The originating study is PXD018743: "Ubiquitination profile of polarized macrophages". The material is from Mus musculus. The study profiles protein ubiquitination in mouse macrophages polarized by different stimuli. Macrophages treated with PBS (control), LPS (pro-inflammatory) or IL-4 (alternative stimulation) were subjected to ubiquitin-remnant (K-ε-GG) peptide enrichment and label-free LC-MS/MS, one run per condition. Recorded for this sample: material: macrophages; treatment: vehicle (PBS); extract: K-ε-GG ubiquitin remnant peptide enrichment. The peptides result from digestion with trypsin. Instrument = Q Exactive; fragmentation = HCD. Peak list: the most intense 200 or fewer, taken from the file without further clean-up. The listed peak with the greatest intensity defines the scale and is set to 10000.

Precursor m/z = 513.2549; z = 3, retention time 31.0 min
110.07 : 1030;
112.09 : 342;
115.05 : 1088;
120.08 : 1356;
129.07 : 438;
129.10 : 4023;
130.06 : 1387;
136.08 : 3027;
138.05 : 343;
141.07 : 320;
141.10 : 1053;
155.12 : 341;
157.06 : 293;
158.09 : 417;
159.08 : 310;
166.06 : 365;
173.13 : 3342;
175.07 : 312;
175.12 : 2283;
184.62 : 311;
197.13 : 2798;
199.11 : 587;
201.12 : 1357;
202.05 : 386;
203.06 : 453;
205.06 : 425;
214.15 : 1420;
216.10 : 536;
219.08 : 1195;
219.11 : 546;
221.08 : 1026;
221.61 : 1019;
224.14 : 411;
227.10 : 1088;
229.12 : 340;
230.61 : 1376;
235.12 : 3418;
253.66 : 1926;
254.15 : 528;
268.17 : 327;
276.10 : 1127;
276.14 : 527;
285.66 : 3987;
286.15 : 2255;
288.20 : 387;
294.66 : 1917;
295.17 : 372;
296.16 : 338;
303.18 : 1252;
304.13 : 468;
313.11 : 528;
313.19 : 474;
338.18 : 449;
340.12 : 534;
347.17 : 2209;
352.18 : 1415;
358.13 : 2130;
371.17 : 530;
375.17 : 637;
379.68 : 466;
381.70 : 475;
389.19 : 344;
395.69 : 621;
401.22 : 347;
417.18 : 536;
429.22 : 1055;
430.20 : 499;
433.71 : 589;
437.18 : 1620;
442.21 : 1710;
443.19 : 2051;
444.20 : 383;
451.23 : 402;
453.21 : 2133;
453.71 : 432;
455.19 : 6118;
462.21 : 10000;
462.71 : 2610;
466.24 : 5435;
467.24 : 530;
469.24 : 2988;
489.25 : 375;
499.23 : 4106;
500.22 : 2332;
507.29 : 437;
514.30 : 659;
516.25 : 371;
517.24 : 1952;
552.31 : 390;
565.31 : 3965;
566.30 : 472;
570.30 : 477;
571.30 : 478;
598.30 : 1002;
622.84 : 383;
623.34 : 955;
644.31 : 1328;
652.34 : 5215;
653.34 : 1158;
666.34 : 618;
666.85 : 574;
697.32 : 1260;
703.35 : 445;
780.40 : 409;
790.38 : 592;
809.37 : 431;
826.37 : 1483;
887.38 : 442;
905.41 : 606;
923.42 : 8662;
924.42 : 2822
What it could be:
#1 K[+114.0429]WSQNQSVYQR: 0.99
Modifications: a diglycine remnant of ubiquitin on K1 | Calculated monoisotopic mass: 1536.7433 Da | Precursor mass error: -0.3 ppm | Bond coverage: 9 of 10 | Protein's organism: Mus musculus | Precursor neutral mass: 1536.743 Da | Residues whose order the peaks leave open: K1-W2
Marked peaks: y3 466.24; y5 652.34; b3-NH3 499.23; y4 565.31; imm. Y 136.08; y1 175.12; y2-NH3 286.15; b4 644.31; y2 303.18; y5 iso1 653.34; b2 429.22; b5-NH3^2 371.17; y3 iso1 467.24; y6-H2O^2 381.70; b5^2 379.68; y1-NH3 158.09; y6 780.40; b3 516.25; a2 401.22; imm. R-NH3 112.09